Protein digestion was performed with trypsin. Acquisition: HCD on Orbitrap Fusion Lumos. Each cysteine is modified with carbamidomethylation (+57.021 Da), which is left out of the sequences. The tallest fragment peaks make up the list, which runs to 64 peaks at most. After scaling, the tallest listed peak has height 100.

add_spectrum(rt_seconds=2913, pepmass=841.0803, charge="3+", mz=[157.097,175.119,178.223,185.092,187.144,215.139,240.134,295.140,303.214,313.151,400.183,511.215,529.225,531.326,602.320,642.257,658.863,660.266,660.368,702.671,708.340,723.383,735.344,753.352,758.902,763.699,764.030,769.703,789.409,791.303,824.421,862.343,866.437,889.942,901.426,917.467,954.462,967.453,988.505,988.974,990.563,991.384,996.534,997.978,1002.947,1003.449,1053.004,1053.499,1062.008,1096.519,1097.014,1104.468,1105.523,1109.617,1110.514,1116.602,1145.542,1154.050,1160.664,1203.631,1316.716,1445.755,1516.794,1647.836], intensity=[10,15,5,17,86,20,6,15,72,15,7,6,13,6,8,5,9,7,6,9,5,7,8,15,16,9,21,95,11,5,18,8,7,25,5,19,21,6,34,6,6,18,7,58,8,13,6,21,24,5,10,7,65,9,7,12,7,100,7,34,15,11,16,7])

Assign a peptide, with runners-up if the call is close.
TLPSQSEMMAEISKAQEEIDKR (0.99)

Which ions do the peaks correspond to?
| m/z | ion |
|---|---|
| 157.097 | int(PS-CO) |
| 175.119 | y1 |
| 185.092 | int(PS) |
| 187.144 | a2 |
| 215.139 | b2 |
| 295.140 | int(PSQ-H2O) |
| 303.214 | y2 |
| 313.151 | int(PSQ) |
| 400.183 | int(PSQS) |
| 529.225 | int(PSQSE) |
| 531.326 | y4 |
| 602.320 | y10++ |
| 658.863 | y11++ |
| 660.266 | int(PSQSEM) |
| 660.368 | y5 |
| 723.383 | y12++ |
| 758.902 | y13++ |
| 769.703 | y20+++ |
| 789.409 | y6 |
| 824.421 | y14++ |
| 889.942 | y15++ |
| 917.467 | y7 |
| 954.462 | y16++ |
| 988.505 | y8 |
| 988.974 | y17-H2O++ |
| 997.978 | y17++ |
| 1053.004 | y18-H2O++ |
| 1053.499 | y18-NH3++ |
| 1062.008 | y18++ |
| 1096.519 | y19-H2O++ |
| 1097.014 | y19-NH3++ |
| 1105.523 | y19++ |
| 1116.602 | y9 |
| 1145.542 | y20-NH3++ |
| 1154.050 | y20++ |
| 1203.631 | y10 |
| 1316.716 | y11 |
| 1445.755 | y12 |
| 1516.794 | y13 |
| 1647.836 | y14 |